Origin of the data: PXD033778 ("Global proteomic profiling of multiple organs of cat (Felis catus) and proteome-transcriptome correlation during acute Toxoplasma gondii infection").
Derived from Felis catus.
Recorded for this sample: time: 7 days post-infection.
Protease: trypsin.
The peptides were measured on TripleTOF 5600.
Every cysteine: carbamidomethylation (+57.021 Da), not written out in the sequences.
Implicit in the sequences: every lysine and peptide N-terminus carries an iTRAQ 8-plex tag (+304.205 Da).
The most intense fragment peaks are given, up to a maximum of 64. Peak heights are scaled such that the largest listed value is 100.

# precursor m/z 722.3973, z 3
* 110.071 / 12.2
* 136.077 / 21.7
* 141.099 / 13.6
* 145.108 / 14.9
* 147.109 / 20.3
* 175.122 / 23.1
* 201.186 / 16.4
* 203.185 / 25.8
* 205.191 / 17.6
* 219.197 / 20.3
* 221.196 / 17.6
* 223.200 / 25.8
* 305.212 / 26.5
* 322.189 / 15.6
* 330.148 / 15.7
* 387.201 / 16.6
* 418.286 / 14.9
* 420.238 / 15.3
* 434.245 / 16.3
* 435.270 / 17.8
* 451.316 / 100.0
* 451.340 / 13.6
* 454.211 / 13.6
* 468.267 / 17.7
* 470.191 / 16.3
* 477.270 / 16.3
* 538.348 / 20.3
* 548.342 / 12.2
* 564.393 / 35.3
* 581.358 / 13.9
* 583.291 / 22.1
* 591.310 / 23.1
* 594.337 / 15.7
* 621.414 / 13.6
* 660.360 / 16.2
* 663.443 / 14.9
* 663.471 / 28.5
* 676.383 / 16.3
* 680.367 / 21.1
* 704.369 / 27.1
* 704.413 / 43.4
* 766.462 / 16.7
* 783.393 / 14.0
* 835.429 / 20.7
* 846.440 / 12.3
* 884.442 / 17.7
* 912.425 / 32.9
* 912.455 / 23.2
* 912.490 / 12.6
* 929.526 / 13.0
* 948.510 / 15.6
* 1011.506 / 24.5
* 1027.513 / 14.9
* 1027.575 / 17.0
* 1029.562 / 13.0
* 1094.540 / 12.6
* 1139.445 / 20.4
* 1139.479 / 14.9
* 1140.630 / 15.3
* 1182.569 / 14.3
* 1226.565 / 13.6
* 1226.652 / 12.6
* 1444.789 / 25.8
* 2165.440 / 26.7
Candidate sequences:
* YDGGSQVTNYIVLK (90%)
Modifications: only the fixed ones
Chemical formula: C84[13C]14H157N23[15N]2O29
Intensity explained: 24%
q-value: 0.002
From protein: Titin (TTN, A0ABI8A553)
Protein positions: 28739-28752
Organism: Felis catus
Observed mass: 2164.170 Da
Order not fixed by the main ion series: G3-Q6, T8-N9, Y10-I11
Fragment annotation: 451.316 -> y1 | 564.393 -> y2 | 663.471 -> y3 | 468.267 -> b1 | 583.291 -> b2 | 912.425 -> b6 | 1011.506 -> b7 | 1226.565 -> b9 | 1094.540 -> b8-H2O | 136.077 -> imm Y